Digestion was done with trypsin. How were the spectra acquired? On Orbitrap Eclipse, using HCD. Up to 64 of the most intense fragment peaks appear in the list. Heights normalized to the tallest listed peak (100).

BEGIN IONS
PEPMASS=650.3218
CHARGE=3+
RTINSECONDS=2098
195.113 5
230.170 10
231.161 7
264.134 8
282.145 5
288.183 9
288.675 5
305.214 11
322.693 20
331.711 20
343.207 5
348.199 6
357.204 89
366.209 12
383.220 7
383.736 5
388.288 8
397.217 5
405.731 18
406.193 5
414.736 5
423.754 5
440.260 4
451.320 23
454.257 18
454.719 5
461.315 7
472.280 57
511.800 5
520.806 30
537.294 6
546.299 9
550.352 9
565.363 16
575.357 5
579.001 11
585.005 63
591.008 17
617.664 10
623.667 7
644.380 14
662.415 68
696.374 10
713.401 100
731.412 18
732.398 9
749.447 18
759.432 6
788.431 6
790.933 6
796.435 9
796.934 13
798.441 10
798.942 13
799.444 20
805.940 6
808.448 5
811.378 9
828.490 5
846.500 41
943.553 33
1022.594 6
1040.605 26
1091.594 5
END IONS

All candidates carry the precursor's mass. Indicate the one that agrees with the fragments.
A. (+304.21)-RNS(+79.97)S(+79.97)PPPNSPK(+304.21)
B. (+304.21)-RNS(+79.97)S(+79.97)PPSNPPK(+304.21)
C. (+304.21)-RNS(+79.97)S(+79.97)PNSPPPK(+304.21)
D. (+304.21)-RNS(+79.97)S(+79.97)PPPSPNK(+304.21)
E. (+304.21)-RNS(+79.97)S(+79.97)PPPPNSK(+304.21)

D

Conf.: firm
Matched peaks: 195.113 internal PP, 231.161 b1++, 264.134 internal PPS-H2O, 282.145 internal PPS, 288.183 b2++, 305.214 tag ion, 322.693 b3-H3PO4++, 331.711 y3++, 406.193 b4-H3PO4++, 423.754 y5++, 451.320 y1, 454.719 b5-H3PO4++, 461.315 b1, 472.280 y6++, 511.800 y7-H2O++, 520.806 y7++, 565.363 y2, 575.357 b2, 617.664 precursor-H3PO4+++, 644.380 b3-H3PO4, 662.415 y3, 749.447 y4, 811.378 b4-H3PO4, 828.490 y5-H2O, 846.500 y5, 943.553 y6, 1022.594 y7-H2O, 1040.605 y7